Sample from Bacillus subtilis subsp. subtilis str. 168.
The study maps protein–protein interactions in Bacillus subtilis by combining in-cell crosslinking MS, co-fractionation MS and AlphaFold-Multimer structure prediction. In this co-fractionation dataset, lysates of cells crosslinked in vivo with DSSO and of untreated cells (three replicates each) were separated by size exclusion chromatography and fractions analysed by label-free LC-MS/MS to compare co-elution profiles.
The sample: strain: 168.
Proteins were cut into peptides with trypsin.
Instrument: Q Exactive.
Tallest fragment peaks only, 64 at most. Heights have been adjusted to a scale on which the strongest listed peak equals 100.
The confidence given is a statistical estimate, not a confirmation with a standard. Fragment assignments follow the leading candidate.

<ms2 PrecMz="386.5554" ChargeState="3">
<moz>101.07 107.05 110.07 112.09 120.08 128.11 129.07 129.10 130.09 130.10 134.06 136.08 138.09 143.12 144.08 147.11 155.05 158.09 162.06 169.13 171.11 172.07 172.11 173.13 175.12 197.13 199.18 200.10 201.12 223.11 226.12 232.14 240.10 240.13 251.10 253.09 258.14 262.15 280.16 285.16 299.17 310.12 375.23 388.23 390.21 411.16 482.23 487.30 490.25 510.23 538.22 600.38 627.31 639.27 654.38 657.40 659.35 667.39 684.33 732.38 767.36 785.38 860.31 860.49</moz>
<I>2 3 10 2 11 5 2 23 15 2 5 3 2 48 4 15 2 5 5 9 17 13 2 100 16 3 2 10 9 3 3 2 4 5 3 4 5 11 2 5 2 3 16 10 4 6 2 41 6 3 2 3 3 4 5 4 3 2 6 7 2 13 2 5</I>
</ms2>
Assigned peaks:
y1 175.12
y2 262.15
y3 375.23
y6 732.38
y7 860.49
y1-NH3 158.09
b3-H2O 280.16
a2 171.11
Imm-R-NH3 112.09
Suggested sequence: TPVKDEIISR 45% / TPVKDEILSR 45%
Leucine and isoleucine cannot be told apart here.
Neutral mass: 1156.644 Da